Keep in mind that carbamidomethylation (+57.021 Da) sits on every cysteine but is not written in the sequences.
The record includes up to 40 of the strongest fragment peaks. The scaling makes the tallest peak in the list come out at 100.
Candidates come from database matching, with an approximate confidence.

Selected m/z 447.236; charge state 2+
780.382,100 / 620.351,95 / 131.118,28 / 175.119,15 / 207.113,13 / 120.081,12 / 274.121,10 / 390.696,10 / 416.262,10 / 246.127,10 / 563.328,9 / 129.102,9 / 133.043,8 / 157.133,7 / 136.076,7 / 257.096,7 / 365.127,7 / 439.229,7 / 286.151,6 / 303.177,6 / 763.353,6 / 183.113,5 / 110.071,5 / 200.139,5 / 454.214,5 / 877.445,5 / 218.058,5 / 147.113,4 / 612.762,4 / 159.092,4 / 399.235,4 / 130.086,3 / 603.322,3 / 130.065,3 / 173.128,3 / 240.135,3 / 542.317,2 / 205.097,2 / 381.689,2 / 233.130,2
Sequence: ICGFLQR (prob. 99%)
Modified residues: only the fixed ones; Molecular formula: C39H64N12O10S; Calculated monoisotopic mass: 892.4589 Da; Explained intensity: 71%; Bonds covered: 6 of 6; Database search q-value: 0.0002; Neutral mass: 892.457 Da; Residues the ladder does not order: none
Fragment ions: [(175.119, "y1 +R"), (303.177, "y2 +Q"), (416.262, "y3 +L"), (563.328, "y4 +F"), (620.351, "y5 +G"), (780.382, "y6 +C"), (390.696, "y6++"), (274.121, "b2 +IC"), (286.151, "y2-NH3"), (399.235, "y3-NH3"), (603.322, "y5-NH3"), (763.353, "y6-NH3"), (246.127, "a2"), (205.097, "int(GF)"), (218.058, "int(CG)"), (365.127, "int(CGF)"), (120.081, "imm. F"), (133.043, "imm. C(cam)")]

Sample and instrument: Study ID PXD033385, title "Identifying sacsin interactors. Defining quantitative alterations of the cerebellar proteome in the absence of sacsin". The study's record names Homo sapiens and Mus musculus. Sample details: strain: C57BL/6; material: cerebellum; genotype: Sacs knockout; extract: whole tissue lysate (8 M urea); method: Orbitrap Exploris 480. Proteolytic enzyme: trypsin. The spectra were recorded with HCD fragmentation.